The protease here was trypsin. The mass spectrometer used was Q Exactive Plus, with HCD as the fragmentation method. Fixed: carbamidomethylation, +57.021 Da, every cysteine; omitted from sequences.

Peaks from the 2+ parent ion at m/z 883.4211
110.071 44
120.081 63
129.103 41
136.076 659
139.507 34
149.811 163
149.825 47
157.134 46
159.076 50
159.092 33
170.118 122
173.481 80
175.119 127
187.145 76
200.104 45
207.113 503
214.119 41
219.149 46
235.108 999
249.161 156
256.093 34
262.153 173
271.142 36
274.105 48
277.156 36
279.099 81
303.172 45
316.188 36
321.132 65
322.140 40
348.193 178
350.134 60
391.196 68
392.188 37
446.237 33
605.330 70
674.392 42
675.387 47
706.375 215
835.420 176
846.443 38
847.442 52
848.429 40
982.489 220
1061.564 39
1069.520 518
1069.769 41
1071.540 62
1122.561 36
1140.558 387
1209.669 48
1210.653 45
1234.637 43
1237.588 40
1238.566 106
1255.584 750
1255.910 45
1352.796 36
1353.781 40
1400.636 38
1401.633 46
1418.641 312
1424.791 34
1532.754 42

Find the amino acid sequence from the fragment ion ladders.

The precursor, m/z 883.4211 with charge state 2+, has neutral mass 1764.828 Da.

y series, C-terminal residue first, counted from water plus a proton (19.018):
y1 175.119: +156.101 = R
y2 262.153: +87.034 = S
y3 391.196: +129.043 = E
y(n) 605.330: +214.134 = possibly L/I + T (order not shown)
y(n) 706.375: +101.045 = T
y(n) 835.420: +129.045 = E
y(n) 982.489: +147.069 = F
y(n) 1069.520: +87.031 = S
y(n) 1140.558: +71.038 = A
y(n) 1255.584: +115.026 = D
y(n) 1418.641: +163.057 = Y
From: last y ion; to: whole peptide (MH+); difference: 347.19 = a gap of unknown composition

With a proton (1.007) as the starting point, the b ladder from the N-terminus reads:
b2 235.108: +234.101 = possibly A + Y, or F + S, or H + P (order not shown)
b3 348.193: +113.085 = L/I

Reading, N- to C-terminus: [234.101]LYDASFET[214.134]ESR (unresolved stretches are given as masses). Each L may be isoleucine.

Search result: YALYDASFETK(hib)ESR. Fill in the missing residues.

YA accounts for the 234.101 gap (calc. 234.100).
K(hib) accounts for the 214.134 gap (calc. 214.132).
Its calculated mass is 1764.821 Da, and the precursor gives 1764.828.

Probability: 90%
Marked peaks: 120.081 -> immonium F, 136.076 -> immonium Y, 159.076 -> int(AS), 175.119 -> y1, 207.113 -> a2, 235.108 -> b2, 249.161 -> int(LY-CO), 256.093 -> int(DAS-H2O), 262.153 -> y2, 274.105 -> int(DAS), 277.156 -> int(LY), 279.099 -> int(YD), 316.188 -> int(TK(hib)), 348.193 -> b3, 350.134 -> int(YDA), 391.196 -> y3, 605.330 -> y4, 706.375 -> y5, 835.420 -> y6, 982.489 -> y7, 1069.520 -> y8, 1140.558 -> y9, 1238.566 -> y10-NH3, 1255.584 -> y10, 1400.636 -> y11-H2O, 1401.633 -> y11-NH3, 1418.641 -> y11